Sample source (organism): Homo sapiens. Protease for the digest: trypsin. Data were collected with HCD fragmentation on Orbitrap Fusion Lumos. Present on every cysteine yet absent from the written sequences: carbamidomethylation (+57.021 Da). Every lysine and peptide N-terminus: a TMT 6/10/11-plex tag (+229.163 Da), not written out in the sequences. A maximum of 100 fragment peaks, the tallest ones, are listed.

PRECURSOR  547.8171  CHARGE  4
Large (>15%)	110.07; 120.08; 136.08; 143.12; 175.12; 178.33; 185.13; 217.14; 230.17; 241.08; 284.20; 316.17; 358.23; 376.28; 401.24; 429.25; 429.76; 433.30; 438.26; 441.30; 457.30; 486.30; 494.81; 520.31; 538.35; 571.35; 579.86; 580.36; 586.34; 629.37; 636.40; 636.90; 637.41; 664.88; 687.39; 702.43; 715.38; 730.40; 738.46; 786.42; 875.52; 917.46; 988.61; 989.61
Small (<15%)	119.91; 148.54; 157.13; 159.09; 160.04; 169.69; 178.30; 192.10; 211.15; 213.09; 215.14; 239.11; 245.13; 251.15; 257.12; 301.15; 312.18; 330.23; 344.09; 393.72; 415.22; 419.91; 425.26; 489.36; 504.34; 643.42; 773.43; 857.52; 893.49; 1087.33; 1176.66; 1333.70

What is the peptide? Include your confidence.
QVEEAMLAVLHTVLLHR
Estimated probability: 99%

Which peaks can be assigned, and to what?
175.12 (y1 +R), 312.18 (y2 +H), 425.26 (y3 +L), 538.35 (y4 +L), 637.41 (y5 +V), 738.46 (y6 +T), 875.52 (y7 +H), 438.26 (y7^2+), 988.61 (y8 +L), 494.81 (y8^2+), 579.86 (y10^2+ +AV), 636.40 (y11^2+ +L), 358.23 (b1 +Q), 457.30 (b2 +V), 586.34 (b3 +E), 715.38 (b4 +E), 786.42 (b5 +A), 917.46 (b6 +M), 857.52 (y7-18), 429.25 (y7-18^2+), 571.35 (y10-17^2+), 330.23 (a1), 687.39 (a4), 157.13 (internal LA-28), 185.13 (internal LA), 217.14 (internal ML-28), 239.11 (internal HT), 245.13 (internal ML), 251.15 (internal LH), 284.20 (internal LAV), 316.17 (internal AML), 110.07 (immonium H), 230.17 (whole tag), 580.36 (y10^2+ isotope), 989.61 (y8 isotope)

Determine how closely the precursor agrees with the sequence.
Against the calculated m/z of 547.8173, the error is -0.4 ppm.

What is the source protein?
Autophagy-related protein 101 (ATG101, Q9BSB4), residues 16 to 32.

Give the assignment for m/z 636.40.
The peak at m/z 636.40 comes from y11^2+, that is, the last 11 residues (LAVLHTVLLHR), charge 2+.

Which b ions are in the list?
b1, b2, b3, b4, b5 and b6.